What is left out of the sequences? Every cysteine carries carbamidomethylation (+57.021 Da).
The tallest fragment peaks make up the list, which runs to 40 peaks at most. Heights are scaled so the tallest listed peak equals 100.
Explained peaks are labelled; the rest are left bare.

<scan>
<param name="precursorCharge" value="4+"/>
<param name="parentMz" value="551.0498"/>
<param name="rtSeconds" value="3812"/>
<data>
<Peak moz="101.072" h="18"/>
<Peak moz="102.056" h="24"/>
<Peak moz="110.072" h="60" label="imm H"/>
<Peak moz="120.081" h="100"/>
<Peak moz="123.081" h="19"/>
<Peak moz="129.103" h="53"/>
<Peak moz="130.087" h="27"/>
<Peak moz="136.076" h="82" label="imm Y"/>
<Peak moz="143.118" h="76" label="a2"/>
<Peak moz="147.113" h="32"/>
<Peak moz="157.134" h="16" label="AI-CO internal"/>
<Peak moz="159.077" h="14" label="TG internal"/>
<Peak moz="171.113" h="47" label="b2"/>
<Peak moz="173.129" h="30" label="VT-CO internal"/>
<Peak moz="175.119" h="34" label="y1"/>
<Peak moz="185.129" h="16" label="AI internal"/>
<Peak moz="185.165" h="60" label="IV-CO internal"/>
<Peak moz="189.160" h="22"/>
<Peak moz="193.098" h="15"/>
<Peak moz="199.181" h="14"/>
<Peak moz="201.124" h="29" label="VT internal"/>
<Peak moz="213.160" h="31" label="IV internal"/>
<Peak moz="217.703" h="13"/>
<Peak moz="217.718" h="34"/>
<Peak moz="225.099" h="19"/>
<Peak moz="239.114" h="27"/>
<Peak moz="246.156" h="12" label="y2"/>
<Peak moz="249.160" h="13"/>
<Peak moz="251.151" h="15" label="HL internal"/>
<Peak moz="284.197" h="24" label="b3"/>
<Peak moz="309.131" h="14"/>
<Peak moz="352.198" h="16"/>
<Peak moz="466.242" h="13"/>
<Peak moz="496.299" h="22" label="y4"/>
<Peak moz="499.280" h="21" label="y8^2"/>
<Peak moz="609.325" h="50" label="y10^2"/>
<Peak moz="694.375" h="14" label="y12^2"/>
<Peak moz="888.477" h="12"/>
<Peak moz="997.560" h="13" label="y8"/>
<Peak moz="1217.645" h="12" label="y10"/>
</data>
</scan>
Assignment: VAIVTGGTDGIGYSTAK(gg)HLAR
ID confidence: fairly confident, 90%
Molecular formula: C95H157N29O31 | Monoisotopic mass: 2200.1600 Da | Precursor mass error: +4.6 ppm | Cleavages seen: 8 of 20 | Source protein: Polyprenol dehydrogenase (DHRSX, Q8N5I4) | Location: 45-65 | Precursor neutral mass: 2200.170 Da

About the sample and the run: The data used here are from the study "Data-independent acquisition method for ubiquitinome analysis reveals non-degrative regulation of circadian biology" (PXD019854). The origin of the sample is Homo sapiens. The protein sample was treated with trypsin for digestion. The instrument in this experiment was Q Exactive; ions were fragmented by HCD.